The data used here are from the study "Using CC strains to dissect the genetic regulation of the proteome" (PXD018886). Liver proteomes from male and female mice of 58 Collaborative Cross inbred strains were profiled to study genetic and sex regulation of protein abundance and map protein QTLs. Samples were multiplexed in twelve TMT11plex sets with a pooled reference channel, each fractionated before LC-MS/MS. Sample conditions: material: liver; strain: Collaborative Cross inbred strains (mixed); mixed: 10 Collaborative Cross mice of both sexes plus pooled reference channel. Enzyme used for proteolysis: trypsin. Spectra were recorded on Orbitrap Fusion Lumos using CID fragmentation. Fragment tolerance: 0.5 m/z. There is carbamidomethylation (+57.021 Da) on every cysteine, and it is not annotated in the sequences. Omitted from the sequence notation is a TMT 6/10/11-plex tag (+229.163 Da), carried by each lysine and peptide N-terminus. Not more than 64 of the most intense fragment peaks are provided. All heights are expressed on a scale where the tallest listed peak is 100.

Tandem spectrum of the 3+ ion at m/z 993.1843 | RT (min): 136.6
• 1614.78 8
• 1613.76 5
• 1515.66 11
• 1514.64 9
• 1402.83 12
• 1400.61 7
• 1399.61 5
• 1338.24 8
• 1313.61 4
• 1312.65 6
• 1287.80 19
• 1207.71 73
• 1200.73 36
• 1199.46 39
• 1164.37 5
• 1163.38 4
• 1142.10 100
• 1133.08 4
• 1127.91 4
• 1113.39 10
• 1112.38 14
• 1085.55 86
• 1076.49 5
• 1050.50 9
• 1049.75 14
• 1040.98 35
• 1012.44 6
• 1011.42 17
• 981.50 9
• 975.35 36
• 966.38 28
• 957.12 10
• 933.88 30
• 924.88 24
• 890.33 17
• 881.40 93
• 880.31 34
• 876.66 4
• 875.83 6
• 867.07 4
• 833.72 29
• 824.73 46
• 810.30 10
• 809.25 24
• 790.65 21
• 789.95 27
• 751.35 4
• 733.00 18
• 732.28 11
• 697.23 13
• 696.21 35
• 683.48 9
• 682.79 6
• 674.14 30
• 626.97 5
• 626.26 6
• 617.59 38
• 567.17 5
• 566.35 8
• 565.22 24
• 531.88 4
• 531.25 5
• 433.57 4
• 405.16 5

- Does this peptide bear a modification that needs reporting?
  No modification to report.

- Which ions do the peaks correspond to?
  565.22 (y4), 696.21 (y5 +M), 809.25 (y6 +L), 880.31 (y7 +A), 1011.42 (y8 +M), 1112.38 (y9 +T), 1199.46 (y10 +S), 1312.65 (y11 +I), 1399.61 (y12 +S), 1514.64 (y13 +D), 1613.76 (y14 +V), 751.35 (b5), 626.26 (b11++), 682.79 (b12++ +L), 732.28 (b13++ +V), 789.95 (b14++ +D), 833.72 (b15++ +S), 890.33 (b16++ +I), 933.88 (b17++ +S), 1049.75 (b19++ +TM), 1142.10 (b21++ +AL), 1085.55 (y20++ or b20++), 566.35 (y4 iso1), 697.23 (y5 iso1), 810.30 (y6 iso1), 1012.44 (y8 iso1), 1113.39 (y9 iso1), 1313.61 (y11 iso1)

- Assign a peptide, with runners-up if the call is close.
  LGTLHGGLTATLVDSISTMALMCTER
How sure: 0.99
Not ruled out: none close

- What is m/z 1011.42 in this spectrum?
  Peak at m/z 1011.42, assigned y8: the last 8 residues (MALMCTER), charge 1+.

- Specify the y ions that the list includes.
  y4, y5, y6, y7, y8, y9, y10, y11, y12, y13 and y14.

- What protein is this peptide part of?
  Acyl-coenzyme A thioesterase 13 (Acot13, Q9CQR4), residues 52 to 77.

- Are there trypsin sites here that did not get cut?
  None.